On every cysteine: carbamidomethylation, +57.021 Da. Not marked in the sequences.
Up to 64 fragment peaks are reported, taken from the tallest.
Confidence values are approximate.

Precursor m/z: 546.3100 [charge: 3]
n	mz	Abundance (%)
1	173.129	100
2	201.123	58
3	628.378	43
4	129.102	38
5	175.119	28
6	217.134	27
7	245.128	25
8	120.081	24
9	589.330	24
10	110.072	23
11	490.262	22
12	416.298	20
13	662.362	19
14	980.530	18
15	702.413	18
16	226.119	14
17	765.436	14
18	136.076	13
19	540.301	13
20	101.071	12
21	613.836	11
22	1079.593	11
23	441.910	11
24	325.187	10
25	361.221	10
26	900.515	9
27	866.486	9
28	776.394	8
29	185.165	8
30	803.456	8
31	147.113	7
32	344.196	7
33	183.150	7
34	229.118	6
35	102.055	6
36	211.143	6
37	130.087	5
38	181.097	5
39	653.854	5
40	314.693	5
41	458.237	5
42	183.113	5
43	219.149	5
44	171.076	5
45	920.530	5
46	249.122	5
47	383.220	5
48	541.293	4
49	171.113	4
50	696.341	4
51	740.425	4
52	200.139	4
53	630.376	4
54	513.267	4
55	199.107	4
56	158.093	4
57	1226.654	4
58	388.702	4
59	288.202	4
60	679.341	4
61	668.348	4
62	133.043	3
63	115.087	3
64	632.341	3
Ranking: {"TVLPFVNTHPDKLR": "99%"}
PTMs: none | Theoretical neutral mass: 1635.9097 Da | Bonds covered: 11 of 13 | Source protein: Integrin beta-2 (ITGB2, P05107) | Protein's organism: Homo sapiens | Residues the ladder does not order: T1-V2, P10-D11
Marked peaks: y1 175.119 | y2 288.202 | y3 416.298 | y5 628.378 | y5^2 314.693 | y6 765.436 | y6^2 383.220 | y7 866.486 | y8 980.530 | y9 1079.593 | y9^2 540.301 | y10 1226.654 | y10^2 613.836 | y11^2 662.362 | y11^3 441.910 | b2 201.123 | y1-17 158.093 | y3-17^2 200.139 | y11-17^2 653.854 | b2-18 183.113 | a2 173.129 | int(LP-28) 183.150 | int(LP) 211.143 | int(PF-28) 217.134 | int(PF) 245.128 | int(PFV) 344.196 | int(PFVN) 458.237 | immonium H 110.072 | immonium F 120.081

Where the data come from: Taxonomy: Homo sapiens. Sample details: material: peripheral blood mononuclear cells; treatment: inflammatory stimulation; extract: cytoplasmic protein fraction; method: Q Exactive, shotgun LC-MS/MS. The protease here was trypsin. Dissociation method: HCD.